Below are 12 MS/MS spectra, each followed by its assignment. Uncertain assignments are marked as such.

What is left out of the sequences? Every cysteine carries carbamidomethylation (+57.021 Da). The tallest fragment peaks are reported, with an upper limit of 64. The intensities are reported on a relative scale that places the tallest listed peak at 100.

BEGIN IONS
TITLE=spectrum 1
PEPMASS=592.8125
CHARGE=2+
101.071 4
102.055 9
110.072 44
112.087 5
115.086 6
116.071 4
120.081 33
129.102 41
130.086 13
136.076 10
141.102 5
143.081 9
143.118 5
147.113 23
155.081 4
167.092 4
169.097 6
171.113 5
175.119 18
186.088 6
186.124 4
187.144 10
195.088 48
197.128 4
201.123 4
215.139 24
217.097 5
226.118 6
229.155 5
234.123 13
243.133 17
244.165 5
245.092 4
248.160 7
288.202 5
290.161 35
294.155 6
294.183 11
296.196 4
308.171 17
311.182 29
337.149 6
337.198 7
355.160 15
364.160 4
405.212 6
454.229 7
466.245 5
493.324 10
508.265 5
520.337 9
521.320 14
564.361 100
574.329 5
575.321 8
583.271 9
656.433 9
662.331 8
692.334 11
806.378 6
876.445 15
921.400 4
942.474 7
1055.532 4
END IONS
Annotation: y1 +K (147.113) | y2 +F (294.183) | y8 (876.445) | b2 +HG (195.088) | b3 +I (308.171) | b7 (662.331) | y1-H2O (129.102) | y1-NH3 (130.086) | y3-H2O (405.212) | b3-H2O (290.161) | a2 (167.092) | int. PGA (226.118) | int. PGAE (355.160) | int. PGAEV (454.229) | int. PGAEVE (583.271) | imm(E) (102.055) | imm(H) (110.072) | imm(F) (120.081)
Peptide: HGIPGAEVEFK at M+1, probability 99%
Neutral mass: 1183.610 Da (M+1 peak)

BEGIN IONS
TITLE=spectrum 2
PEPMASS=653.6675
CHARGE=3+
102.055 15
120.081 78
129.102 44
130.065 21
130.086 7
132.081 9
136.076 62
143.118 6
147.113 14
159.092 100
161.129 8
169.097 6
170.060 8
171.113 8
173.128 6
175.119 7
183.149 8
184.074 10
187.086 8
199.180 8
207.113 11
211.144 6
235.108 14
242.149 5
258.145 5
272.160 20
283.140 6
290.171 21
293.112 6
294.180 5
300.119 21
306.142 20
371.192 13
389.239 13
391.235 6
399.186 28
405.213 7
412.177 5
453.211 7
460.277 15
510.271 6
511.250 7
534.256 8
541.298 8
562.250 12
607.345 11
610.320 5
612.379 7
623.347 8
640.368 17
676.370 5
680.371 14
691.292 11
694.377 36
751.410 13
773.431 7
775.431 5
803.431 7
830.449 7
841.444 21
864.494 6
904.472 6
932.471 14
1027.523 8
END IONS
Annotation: y1 +K (147.113) | y2 +E(+14.02) (290.171) | y3 +V (389.239) | y4 +A (460.277) | y5 +F (607.345) | y6 +S (694.377) | y7 +F (841.444) | y8 +W (1027.523) | b5 (541.298) | b6 +V (640.368) | b7 +Y (803.431) | b8 +E (932.471) | y1-H2O (129.102) | y1-NH3 (130.086) | y2-H2O (272.160) | y6-H2O (676.370) | a7 (775.431) | a8 (904.472) | int. AV-CO (143.118) | int. AV (171.113) | int. LP-CO (183.149) | int. FS-CO (207.113) | int. LP (211.144) | int. FS (235.108) | int. YE (293.112) | int. PSD (300.119) | int. SFA (306.142) | int. PSDV (399.186) | int. SFAV (405.213) | int. FSFA (453.211) | int. PSDVY (562.250) | int. PSDVYE (691.292) | imm(E) (102.055) | imm(F) (120.081) | imm(Y) (136.076) | imm(W) (159.092)
Peptide: KLPSDVYEWFSFAVE(+14.02)K, probability 90%
Neutral mass: 1957.981 Da

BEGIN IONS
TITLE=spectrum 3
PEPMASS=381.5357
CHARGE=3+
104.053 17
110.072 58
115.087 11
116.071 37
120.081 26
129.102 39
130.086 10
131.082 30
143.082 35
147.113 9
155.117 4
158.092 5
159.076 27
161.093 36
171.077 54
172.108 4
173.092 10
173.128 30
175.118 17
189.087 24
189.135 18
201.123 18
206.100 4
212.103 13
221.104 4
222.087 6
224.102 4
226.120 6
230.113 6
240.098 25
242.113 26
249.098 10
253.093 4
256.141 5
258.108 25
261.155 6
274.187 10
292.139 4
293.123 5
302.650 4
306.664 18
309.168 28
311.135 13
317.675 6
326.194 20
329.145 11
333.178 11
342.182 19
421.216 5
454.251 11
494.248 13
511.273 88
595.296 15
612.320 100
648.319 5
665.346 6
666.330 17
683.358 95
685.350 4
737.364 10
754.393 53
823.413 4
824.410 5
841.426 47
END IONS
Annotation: y1 +R(+14.02) (189.135) | y2 +H (326.194) | y3 +Q (454.251) | y4 +G (511.273) | y4++ (256.141) | y5 +T (612.320) | y5++ (306.664) | y6 +A (683.358) | y6++ (342.182) | y7 +A (754.393) | y8 +S (841.426) | y8++ (421.216) | b2 +IS (201.123) | y1-NH3 (172.108) | y2-NH3 (309.168) | y4-NH3 (494.248) | y5-NH3 (595.296) | y6-H2O (665.346) | y6-NH3 (666.330) | y6-H2O++ (333.178) | y7-NH3 (737.364) | y8-H2O (823.413) | a2 (173.128) | int. AA-CO (115.087) | int. SA-CO (131.082) | int. AA (143.082) | int. SA (159.076) | int. ST-CO (161.093) | int. ST-H2O (171.077) | int. AT (173.092) | int. ST (189.087) | int. SAA-H2O (212.103) | int. SAA (230.113) | imm(H) (110.072)
Peptide: ISTSAATGQHR(+14.02), probability 90%
Neutral mass: 1141.585 Da

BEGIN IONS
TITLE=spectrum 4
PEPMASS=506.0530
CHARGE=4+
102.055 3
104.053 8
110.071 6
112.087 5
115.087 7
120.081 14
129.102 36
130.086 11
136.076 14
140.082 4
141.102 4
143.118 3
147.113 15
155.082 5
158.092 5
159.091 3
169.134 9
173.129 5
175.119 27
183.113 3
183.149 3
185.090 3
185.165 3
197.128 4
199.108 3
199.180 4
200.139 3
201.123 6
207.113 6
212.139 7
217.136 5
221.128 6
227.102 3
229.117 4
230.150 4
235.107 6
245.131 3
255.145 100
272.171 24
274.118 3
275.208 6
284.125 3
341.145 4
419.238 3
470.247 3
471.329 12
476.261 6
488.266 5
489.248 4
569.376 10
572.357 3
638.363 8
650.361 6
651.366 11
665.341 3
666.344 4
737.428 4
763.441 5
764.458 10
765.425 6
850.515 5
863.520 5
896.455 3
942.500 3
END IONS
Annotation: y1 +K (147.113) | y2 +K (275.208) | y4 +PV (471.329) | y9 (942.500) | b6 (638.363) | b7 +V (737.428) | b8 +L (850.515) | y1-H2O (129.102) | y1-NH3 (130.086) | a2 (185.165) | imm(E) (102.055) | imm(M) (104.053) | imm(R-NH3) (112.087)
Peptide: VLRPGDVLKVPGEGMPVKK at M+2, probability 90%
Neutral mass: 2020.183 Da (M+2 peak)

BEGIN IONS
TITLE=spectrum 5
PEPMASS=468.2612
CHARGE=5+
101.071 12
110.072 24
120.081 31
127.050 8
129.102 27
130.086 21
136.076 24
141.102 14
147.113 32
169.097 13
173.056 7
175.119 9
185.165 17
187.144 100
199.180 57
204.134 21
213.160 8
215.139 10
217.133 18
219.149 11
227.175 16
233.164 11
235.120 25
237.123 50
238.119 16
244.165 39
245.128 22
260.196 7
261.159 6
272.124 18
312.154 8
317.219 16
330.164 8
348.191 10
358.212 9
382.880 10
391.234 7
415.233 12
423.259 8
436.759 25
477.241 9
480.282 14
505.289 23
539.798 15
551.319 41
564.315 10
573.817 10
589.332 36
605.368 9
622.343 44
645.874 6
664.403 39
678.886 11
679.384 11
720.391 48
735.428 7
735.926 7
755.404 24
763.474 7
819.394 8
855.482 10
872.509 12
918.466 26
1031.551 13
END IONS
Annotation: y1 +R (175.119) | y7 (872.509) | y7++ (436.759) | y8++ +H (505.289) | y9++ +H (573.817) | y9+++ (382.880) | y10++ +P (622.343) | y10+++ (415.233) | y11++ +L (678.886) | y12++ +I (735.428) | y7-NH3 (855.482) | a2 (237.123) | int. PFI (358.212) | imm(H) (110.072) | imm(F) (120.081) | imm(Y) (136.076) | y11++ isotope (679.384) | y12++ isotope (735.926)
Peptide: TYPASTPFILPHHPSLRPFR at M+3, probability 90%
Neutral mass: 2336.270 Da (M+3 peak)

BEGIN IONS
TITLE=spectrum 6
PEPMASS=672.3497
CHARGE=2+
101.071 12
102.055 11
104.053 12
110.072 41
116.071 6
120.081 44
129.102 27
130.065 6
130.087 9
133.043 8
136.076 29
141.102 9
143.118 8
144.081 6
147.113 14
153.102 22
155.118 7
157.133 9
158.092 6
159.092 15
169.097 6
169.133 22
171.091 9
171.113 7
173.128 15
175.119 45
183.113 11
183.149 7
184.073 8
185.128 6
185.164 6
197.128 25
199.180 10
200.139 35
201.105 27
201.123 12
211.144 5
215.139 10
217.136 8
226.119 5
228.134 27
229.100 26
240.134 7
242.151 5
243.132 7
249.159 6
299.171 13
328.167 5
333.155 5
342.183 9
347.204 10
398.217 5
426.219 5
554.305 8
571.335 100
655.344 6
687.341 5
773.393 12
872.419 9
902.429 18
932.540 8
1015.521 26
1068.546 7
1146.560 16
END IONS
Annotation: y1 +R (175.119) | y4 +PWL (571.335) | y6 +SD (773.393) | y7 +E (902.429) | y8 +L (1015.521) | y9 +M (1146.560) | b2 +VP (197.128) | b3 +M (328.167) | y1-NH3 (158.092) | y4-NH3 (554.305) | a2 (169.133) | int. PML (342.183) | imm(E) (102.055) | imm(M) (104.053) | imm(W) (159.092)
Peptide: VPMLESDPWLR at M+1, probability 99%
Neutral mass: 1342.685 Da (M+1 peak)

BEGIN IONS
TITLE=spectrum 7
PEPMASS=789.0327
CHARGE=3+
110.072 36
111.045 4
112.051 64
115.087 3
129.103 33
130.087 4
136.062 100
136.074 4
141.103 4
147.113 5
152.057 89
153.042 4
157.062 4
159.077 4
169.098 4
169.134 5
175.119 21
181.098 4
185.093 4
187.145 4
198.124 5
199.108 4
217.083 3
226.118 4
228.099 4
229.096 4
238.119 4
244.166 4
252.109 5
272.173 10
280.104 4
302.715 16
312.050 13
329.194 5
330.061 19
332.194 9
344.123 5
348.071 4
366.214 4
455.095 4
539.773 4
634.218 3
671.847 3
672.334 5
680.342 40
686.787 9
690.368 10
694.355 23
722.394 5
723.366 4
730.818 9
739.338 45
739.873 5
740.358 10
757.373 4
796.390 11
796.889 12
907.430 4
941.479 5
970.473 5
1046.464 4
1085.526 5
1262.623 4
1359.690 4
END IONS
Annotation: y1 +K (147.113) | y4 +GGA (332.194) | y11 (941.479) | y12++ +H (539.773) | y14 +PS (1262.623) | y15++ +P (680.342) | y1-H2O (129.103) | y1-NH3 (130.087) | b2-H3PO4 (198.124) | b9-H3PO4 (907.430) | imm(H) (110.072)
Peptide: KS(+79.97)SVT(+79.97)ISAAPPSHNANGGPVGGAK at M+1, probability 15% / KS(+79.97)S(+79.97)VTISAAPPSHNANGGPVGGAK at M+1, probability 15% / KSS(+79.97)VTIS(+79.97)AAPPSHNANGGPVGGAK at M+1, probability 15% / KS(+79.97)SVTIS(+79.97)AAPPSHNANGGPVGGAK at M+1, probability 10% / anything else, probability 45%
Neutral mass: 2364.076 Da (M+1 peak)

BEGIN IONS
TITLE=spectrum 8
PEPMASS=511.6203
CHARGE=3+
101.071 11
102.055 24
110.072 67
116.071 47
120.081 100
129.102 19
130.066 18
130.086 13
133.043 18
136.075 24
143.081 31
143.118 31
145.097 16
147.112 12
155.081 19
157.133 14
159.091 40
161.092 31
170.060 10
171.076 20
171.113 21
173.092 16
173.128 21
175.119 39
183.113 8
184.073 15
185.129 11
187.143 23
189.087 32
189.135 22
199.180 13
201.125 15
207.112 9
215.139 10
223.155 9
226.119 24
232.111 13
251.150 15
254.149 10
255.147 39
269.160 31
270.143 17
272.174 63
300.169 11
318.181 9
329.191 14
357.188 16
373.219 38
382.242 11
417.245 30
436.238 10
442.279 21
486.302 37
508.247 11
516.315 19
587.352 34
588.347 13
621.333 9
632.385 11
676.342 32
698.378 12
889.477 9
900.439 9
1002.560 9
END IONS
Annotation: y2 +HI (269.160) | y3 +L (382.242) | y5 +HL (632.385) | y7 +EQ (889.477) | y8 +L (1002.560) | b2 +ST (189.087) | y2-H2O (251.150) | y7-H2O++ (436.238) | b2-H2O (171.076) | b3-H2O (270.143) | a2 (161.092) | imm(Q) (101.071) | imm(E) (102.055) | imm(H) (110.072)
Peptide: STVATALEQHLLHI, probability 90%
Neutral mass: 1531.839 Da

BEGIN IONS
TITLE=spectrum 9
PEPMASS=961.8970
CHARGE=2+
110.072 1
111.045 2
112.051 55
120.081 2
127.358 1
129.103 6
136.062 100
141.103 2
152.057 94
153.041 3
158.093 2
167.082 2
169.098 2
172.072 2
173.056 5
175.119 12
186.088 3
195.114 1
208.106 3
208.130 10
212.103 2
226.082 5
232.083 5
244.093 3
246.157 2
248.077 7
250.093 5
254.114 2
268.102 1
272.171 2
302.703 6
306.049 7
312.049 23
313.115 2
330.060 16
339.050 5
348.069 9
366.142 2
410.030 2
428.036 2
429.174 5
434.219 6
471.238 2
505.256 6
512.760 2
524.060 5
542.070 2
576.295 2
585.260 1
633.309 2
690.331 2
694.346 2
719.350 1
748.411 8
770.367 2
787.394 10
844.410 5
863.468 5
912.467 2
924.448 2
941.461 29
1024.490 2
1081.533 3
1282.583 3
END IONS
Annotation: y1 +R (175.119) | y2 +A (246.157) | y4 +GM (434.219) | y5 +A (505.256) | y6 +A (576.295) | y7 +G (633.309) | y8 +G (690.331) | y9 +P (787.394) | y10 +G (844.410) | y11 +P (941.461) | y11++ (471.238) | b2 +DG (173.056) | b3 +A (244.093) | b5 +NA (429.174) | y1-NH3 (158.093) | y9-NH3 (770.367) | y11-NH3 (924.448) | y12-H3PO4 (1024.490) | y12-H3PO4++ (512.760) | y13-H3PO4 (1081.533) | b3-H2O (226.082) | int. GGA (186.088) | int. GPG (212.103)
Peptide: DGANANGGSGT(+79.97)PGPGGAAGMAR, probability 90% / DGANANGGS(+79.97)GTPGPGGAAGMAR, probability 5%
Neutral mass: 1921.779 Da

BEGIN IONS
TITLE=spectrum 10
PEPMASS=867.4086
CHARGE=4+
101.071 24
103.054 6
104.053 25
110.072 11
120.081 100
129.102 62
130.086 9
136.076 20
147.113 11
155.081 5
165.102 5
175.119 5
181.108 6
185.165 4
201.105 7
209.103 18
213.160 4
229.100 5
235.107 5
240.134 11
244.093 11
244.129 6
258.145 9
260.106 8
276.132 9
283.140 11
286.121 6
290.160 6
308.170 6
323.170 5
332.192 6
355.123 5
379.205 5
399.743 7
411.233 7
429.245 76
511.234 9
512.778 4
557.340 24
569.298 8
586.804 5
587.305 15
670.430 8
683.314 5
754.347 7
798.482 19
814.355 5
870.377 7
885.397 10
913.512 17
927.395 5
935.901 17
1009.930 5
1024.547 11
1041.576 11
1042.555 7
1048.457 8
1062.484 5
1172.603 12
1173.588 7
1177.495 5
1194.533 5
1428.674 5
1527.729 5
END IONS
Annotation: y1 +K (147.113) | y3 +GQ (332.192) | y4 +P (429.245) | y5 +K (557.340) | y6 +I (670.430) | y8 +GA (798.482) | y8++ (399.743) | y9 +D (913.512) | y10 +Q (1041.576) | y11 +M (1172.603) | y11++ (586.804) | b2 +MP (229.100) | b3 +G (286.121) | b8 (814.355) | b9 +A (885.397) | b10 +Y (1048.457) | b11 +E (1177.495) | b17++ (935.901) | y1-H2O (129.102) | y1-NH3 (130.086) | y2-NH3 (258.145) | y4-H2O (411.233) | y10-NH3 (1024.547) | y10-NH3++ (512.778) | b17-NH3++ (927.395) | a2 (201.105) | int. PG (155.081) | int. AY (235.107) | int. QD (244.093) | int. TAA (244.129) | int. CV (260.106) | int. FQ (276.132) | int. PGQ (283.140) | int. PGPCV (511.234) | imm(Q) (101.071) | imm(M) (104.053) | imm(F) (120.081) | imm(Y) (136.076) | y11++ isotope (587.305)
Peptide: MPGPCVTAAYEKEYGTDFFQMQDGAIKPGQK at M+2, probability 95%
Neutral mass: 3465.605 Da (M+2 peak)

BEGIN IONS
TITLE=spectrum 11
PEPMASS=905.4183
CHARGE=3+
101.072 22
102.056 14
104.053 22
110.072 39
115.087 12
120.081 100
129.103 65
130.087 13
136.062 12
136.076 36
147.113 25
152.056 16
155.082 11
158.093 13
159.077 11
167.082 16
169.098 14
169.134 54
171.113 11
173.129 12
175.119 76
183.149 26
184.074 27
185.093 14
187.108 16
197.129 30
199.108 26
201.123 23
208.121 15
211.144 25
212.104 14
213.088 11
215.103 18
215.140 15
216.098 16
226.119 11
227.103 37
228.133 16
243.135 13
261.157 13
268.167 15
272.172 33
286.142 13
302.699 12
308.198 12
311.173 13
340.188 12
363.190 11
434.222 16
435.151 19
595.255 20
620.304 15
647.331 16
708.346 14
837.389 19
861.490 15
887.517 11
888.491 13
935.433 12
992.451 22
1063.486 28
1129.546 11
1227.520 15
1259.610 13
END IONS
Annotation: y1 +K (147.113) | y3 +SE (363.190) | y4 +A (434.222) | y5 +W (620.304) | y8 +PSM (935.433) | y9 +G (992.451) | y10 +A (1063.486) | y12 +PV (1259.610) | b5 (595.255) | b6 +L (708.346) | b7 +E (837.389) | b11 (1227.520) | y1-H2O (129.103) | y1-NH3 (130.087) | b11-H3PO4 (1129.546) | imm(E) (102.056) | imm(M) (104.053)
Peptide: RSS(+79.97)AILESMGDLNPVAGPSMWASEK at M+1, probability 50% / RS(+79.97)SAILESMGDLNPVAGPSMWASEK at M+1, probability 45%
Neutral mass: 2713.233 Da (M+1 peak)

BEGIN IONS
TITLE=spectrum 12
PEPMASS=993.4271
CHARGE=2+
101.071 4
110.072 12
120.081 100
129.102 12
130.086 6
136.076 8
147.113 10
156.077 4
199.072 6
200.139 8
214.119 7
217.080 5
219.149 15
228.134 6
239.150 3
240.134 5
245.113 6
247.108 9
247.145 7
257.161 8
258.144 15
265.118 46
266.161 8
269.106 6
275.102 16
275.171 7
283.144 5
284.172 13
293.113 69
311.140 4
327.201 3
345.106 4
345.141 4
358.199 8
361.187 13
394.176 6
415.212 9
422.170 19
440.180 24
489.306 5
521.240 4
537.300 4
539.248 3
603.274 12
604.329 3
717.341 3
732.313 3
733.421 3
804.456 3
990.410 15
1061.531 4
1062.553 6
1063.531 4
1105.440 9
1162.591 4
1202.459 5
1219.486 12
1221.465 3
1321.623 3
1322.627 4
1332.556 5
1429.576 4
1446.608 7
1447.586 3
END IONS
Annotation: y1 +K (147.113) | y2 +H (284.172) | y3 +M (415.212) | y5 +GM (603.274) | y6 +E (732.313) | y9 +GSN (990.410) | y10 +D (1105.440) | y11 +N (1219.486) | y12 +L (1332.556) | y13 +N (1446.608) | b2 +EY (293.113) | b3 +F (440.180) | b4 +V (539.248) | y1-H2O (129.102) | y1-NH3 (130.086) | y2-H2O (266.161) | y11-NH3 (1202.459) | y13-NH3 (1429.576) | b2-H2O (275.102) | b3-H2O (422.170) | b4-H2O (521.240) | a2 (265.118) | int. NL-CO (200.139) | int. VN (214.119) | int. FV-CO (219.149) | int. NL (228.134) | int. FV (247.145) | int. MH (269.106) | int. YF-CO (283.144) | int. YF (311.140) | int. VNL (327.201) | int. FVN (361.187) | imm(H) (110.072) | imm(F) (120.081) | imm(Y) (136.076)
Peptide: EYFVNLNDGSNEGMMHK at M+1, probability 98%
Neutral mass: 1984.840 Da (M+1 peak)

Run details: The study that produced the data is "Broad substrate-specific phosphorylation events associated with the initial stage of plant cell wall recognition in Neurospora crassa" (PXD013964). The sample material stems from Neurospora crassa. For digestion, trypsin was used. Mass spectrometer used: Q Exactive.